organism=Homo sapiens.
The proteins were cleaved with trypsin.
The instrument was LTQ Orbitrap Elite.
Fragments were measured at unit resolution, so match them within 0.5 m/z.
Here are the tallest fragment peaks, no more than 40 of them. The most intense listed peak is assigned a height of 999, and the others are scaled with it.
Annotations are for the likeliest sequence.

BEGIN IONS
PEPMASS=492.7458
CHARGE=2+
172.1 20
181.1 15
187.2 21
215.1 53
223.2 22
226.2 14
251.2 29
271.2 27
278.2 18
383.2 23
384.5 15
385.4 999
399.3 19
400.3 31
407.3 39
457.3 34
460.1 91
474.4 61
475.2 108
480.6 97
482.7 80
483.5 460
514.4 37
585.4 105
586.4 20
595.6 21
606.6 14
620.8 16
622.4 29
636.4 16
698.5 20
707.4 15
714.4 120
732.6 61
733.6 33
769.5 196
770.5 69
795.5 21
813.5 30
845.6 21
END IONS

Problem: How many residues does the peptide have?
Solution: A total of 9 residues.

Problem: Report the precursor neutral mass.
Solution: The neutral mass is 983.477 Da, from (m/z − 1.00728) × 2.

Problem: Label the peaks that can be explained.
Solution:
- y3 +AFR[Label:13C(6)], 399.3
- y4 +D, 514.4
- y5 +A, 585.4
- y6 +E, 714.4
- y7 +V, 813.5
- y7(2+), 407.3
- b2 +GN, 172.1
- b3 +V, 271.2
- b4 +E, 400.3
- y7-H2O, 795.5
- b4-NH3, 383.2
- precursor-H2O(2+), 483.5

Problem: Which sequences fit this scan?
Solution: GNVEADAFR[Label:13C(6)]
Posterior probability: 99%

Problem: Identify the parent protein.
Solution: F-box only protein 22 (FBXO22, Q8NEZ5), residues 338 to 346.